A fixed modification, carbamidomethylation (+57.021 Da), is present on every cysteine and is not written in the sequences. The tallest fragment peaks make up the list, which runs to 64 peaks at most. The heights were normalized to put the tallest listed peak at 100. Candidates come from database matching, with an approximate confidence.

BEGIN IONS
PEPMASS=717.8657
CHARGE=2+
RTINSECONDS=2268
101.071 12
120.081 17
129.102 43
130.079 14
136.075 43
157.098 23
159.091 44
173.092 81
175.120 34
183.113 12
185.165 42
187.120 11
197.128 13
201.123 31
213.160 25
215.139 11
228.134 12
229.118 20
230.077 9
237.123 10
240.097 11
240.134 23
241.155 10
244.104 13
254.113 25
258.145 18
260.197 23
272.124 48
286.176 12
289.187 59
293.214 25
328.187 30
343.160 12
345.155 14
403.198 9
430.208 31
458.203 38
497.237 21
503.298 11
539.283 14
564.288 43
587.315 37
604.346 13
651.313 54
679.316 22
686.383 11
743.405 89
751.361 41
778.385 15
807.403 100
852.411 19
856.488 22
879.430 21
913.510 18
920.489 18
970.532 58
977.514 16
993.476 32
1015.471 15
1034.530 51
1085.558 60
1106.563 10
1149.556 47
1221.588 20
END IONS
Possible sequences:
1. TALDGGLGVSLM[Oxidation]ER (confidence 0.99)
Modified residues: oxidation on M12
Chemical formula: C59H103N17O22S
Precursor error: -1.1 ppm
Bonds covered: 8 of 13
Neutral mass: 1433.717 Da
Stretches of unproven order: T1-A2, G8-V9, S10-E13
Assignments: 807.40 -> y7, 743.41 -> y7-CH4SO, 173.09 -> b2, 1085.56 -> y11-CH4SO, 970.53 -> y10-CH4SO, 651.31 -> y5, 1034.53 -> y10, 1149.56 -> y11, 587.32 -> y5-CH4SO, 175.12 -> y1, 856.49 -> y8-CH4SO, 497.24 -> b6-H2O, 913.51 -> y9-CH4SO, 920.49 -> y8, 977.51 -> y9, 343.16 -> int. LDGG, 228.13 -> int. GGL, 286.18 -> b3, 686.38 -> y6-CH4SO, 230.08 -> int. DGG

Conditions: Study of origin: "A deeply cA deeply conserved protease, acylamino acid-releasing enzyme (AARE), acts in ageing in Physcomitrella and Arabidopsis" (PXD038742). Experimental condition: organism: Physcomitrella patens. The digesting enzyme was trypsin. Run on Q Exactive.